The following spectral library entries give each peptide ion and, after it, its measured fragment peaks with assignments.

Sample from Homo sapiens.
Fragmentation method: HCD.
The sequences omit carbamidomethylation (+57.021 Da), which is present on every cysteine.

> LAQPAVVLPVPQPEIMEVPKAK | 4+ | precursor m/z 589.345
169.098 (8) internal-PA
169.134 (27) internal-PV-CO
185.129 (7) b(2)
197.129 (12) internal-PV
198.124 (14) internal-QP-CO
199.108 (4) internal-PE-CO
211.144 (4) internal-LP
218.150 (6) y(2)
226.119 (84) internal-QP
226.152 (9)
227.102 (8) internal-PE
268.166 (19) internal-PAV
310.213 (3) internal-VLP
313.187 (9) b(3)
339.241 (6)
340.181 (6)
354.167 (6)
367.235 (20) internal-PAVV
379.198 (5)
381.251 (5)
422.242 (5) internal-PVPQ
443.298 (39) y(4)
452.215 (6) internal-PQPE
452.285 (3)
456.252 (5) y(12)^3
467.253 (6)
476.228 (4)
478.265 (5)
480.318 (16) internal-PAVVL
481.269 (6)
482.233 (6)
542.366 (9) y(5)
551.357 (9)
565.299 (6) internal-PQPEI
566.324 (4)
568.384 (6)
571.318 (28) y(10)^2
580.346 (31) b(6)
593.405 (3)
596.280 (4)
597.282 (5)
600.269 (6) internal-PEIME
608.379 (5)
626.344 (5) y(11)-H2O^2
626.838 (7) y(11)-NH3^2
666.356 (5)
671.414 (10) y(6)
675.364 (4) y(12)-NH3^2
679.414 (42) b(7)
683.874 (69) y(12)^2
699.339 (8) internal-PEIMEV
710.366 (4)
733.412 (6) y(13)^2
761.422 (4)
781.936 (9) y(14)^2
792.496 (15) b(8)
802.450 (17) y(7)
825.372 (5)
915.533 (12) y(8)
924.455 (6)
995.522 (4)
1044.565 (4)
1141.630 (100) y(10)
1366.742 (17) y(12)
Posterior probability: 99%